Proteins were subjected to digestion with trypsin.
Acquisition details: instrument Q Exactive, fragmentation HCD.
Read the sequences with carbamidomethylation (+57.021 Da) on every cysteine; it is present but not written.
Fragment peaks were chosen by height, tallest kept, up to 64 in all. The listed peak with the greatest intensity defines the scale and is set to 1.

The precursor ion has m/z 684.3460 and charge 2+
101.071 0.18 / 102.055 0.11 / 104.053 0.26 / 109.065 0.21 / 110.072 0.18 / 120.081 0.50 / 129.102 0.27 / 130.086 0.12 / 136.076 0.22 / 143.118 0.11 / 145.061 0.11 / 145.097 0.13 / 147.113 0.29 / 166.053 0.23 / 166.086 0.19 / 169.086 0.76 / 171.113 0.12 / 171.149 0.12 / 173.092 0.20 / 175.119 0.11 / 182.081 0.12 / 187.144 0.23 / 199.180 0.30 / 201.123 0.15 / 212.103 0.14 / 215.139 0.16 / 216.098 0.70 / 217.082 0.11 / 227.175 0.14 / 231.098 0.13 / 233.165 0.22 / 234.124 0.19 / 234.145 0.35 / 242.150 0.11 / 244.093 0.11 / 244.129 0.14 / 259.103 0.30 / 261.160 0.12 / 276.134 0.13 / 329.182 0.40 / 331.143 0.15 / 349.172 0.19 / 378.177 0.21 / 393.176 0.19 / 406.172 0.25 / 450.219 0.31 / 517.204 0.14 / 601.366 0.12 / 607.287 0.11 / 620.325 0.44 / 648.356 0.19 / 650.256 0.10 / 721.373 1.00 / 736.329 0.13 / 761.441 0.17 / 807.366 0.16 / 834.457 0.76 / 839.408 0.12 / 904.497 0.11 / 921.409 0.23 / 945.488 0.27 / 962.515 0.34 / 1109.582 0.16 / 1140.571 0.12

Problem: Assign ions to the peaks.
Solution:
- 147.113: y1 +K
- 234.145: y2 +S
- 349.172: y3 +D
- 450.219: y4 +T
- 620.325: y6 +GL
- 721.373: y7 +T
- 834.457: y8 +I
- 962.515: y9 +Q
- 1109.582: y10 +F
- 145.061: b2 +GS
- 259.103: b3 +N
- 406.172: b4 +F
- 129.102: y1-18
- 130.086: y1-17
- 945.488: y9-17
- 517.204: b5-17
- 378.177: a4
- 101.071: Q immonium
- 120.081: F immonium

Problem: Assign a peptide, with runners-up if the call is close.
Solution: GSNFQITGLTDSK
Conf.: 99%
Also possible: n/a

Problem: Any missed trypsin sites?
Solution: None.

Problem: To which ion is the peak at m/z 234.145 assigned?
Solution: The annotation at m/z 234.145 is y2, which stands for the last 2 residues (SK), charge 1+.

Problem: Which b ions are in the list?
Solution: b2, b3 and b4.